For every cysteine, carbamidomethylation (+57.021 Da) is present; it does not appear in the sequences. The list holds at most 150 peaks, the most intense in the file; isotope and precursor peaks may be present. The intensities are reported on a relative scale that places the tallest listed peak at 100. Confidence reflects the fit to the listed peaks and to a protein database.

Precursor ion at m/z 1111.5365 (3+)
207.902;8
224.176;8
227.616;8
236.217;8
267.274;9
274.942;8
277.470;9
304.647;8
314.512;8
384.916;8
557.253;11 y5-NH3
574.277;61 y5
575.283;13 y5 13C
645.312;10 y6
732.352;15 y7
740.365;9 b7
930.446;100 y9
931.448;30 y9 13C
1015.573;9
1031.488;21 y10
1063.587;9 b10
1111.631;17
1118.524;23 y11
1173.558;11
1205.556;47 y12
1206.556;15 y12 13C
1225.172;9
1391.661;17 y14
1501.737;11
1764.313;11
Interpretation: TASYLFGPLLGVTSDGSSTSSVSSTPTSAPGMNR (probable)
PTMs: none | Elemental formula: C141H226N38O53S | Calculated mass: 3331.5878 Da | Bonds covered: 10 of 33 | Protein: Raptor N-terminal CASPase-like domain-containing protein (CTHT_0014610, G0S1S2)

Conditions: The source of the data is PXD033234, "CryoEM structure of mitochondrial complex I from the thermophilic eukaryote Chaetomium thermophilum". The sample derives from Thermochaetoides thermophila. Purified complex I reduced with TCEP, alkylated with IAA, digested on S-Trap, C18 desalted; nanoLC on 50 cm C18 column, 45 min gradient, Orbitrap Fusion Lumos data-dependent HCD. Digest: trypsin. How were the spectra acquired? On Orbitrap Fusion Lumos, using HCD.